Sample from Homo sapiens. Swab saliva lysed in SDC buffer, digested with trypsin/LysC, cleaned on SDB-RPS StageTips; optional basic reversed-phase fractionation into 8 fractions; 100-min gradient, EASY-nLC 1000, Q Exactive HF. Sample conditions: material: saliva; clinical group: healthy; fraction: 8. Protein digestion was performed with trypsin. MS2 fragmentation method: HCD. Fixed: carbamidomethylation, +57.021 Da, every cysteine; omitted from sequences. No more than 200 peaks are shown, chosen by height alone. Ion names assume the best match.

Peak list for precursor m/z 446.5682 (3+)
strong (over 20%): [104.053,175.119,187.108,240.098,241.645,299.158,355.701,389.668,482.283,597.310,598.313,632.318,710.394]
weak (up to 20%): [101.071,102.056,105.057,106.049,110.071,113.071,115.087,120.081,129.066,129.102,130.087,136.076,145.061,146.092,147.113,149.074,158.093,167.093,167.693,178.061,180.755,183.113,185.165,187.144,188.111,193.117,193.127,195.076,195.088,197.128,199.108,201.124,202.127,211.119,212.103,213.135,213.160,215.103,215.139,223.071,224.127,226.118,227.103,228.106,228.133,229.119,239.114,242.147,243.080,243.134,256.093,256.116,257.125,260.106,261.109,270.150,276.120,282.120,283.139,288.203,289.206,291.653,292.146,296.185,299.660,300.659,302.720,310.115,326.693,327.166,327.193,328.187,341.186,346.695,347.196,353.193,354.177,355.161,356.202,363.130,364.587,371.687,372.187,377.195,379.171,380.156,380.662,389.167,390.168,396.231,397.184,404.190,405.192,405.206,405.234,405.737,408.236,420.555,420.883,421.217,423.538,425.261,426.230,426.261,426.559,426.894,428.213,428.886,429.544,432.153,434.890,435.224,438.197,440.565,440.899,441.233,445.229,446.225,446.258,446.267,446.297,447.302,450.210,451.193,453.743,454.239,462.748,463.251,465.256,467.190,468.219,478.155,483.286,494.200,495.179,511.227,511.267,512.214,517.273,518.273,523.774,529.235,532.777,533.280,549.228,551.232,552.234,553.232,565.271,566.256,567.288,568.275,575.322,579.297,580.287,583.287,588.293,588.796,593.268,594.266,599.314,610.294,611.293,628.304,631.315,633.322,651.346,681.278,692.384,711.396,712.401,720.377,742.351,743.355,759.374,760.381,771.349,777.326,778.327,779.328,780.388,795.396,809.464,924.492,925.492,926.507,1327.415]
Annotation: 101.071 a1, 110.071 H immonium, 158.093 y1-NH3, 167.093 int GH-CO, 175.119 y1, 185.165 int VL-CO, 187.108 int DV-CO, 188.111 int DV-CO iso1, 195.088 int GH, 201.124 int LD-CO, 202.127 int LD-CO iso1, 213.135 y3++, 213.160 int VL, 215.103 int DV, 229.119 int LD, 239.114 b2-H2O, 240.098 b2-NH3, 241.645 y4++, 242.147 y4++ iso1, 256.116 b4-H2O++, 257.125 b2, 288.203 y2, 289.206 y2 iso1, 299.158 y5++, 299.660 y5++ iso1, 310.115 int DGH, 328.187 int DVL, 346.695 y6-H2O++, 347.196 y6-H2O++ iso1, 355.701 y6++, 356.202 y6++ iso1, 372.187 int R(cit)DV, 396.231 y7-H2O++, 397.184 b3-NH3, 405.234 y7++, 405.737 y7++ iso1, 408.236 y3-NH3, 425.261 y3, 426.261 y3 iso1, 440.565 precursor-H2O+++, 440.899 precursor-H2O+++ iso1, 441.233 precursor-H2O+++ iso2, 453.743 y8-H2O++, 454.239 y8-NH3++, 462.748 y8++, 463.251 y8++ iso1, 465.256 y4-NH3, 482.283 y4, 483.286 y4 iso1, 511.227 b4-H2O, 512.214 b4-NH3, 529.235 b4, 532.777 y9-NH3++, 533.280 y9-NH3++ iso1, 579.297 y5-H2O, 580.287 y5-NH3, 597.310 y5, 598.313 y5 iso1, 599.314 y5 iso2, 610.294 b5-H2O, 611.293 b5-H2O iso1, 628.304 b5, 692.384 y6-H2O, 710.394 y6, 711.396 y6 iso1, 712.401 y6 iso2, 809.464 y7, 924.492 y8, 925.492 y8 iso1
Call: QQR(cit)DVLDGHLR
Reliability: 0.65
Lower-ranked matches: Q(deam)QRDVLDGHLR (prob. 0.30)
Too few site-determining ions to place the modification firmly.
Protein match: Desmoplakin (DSP, P15924)
Protein positions: 1635-1645
Taxon: Homo sapiens
Observed mass: 1336.683 Da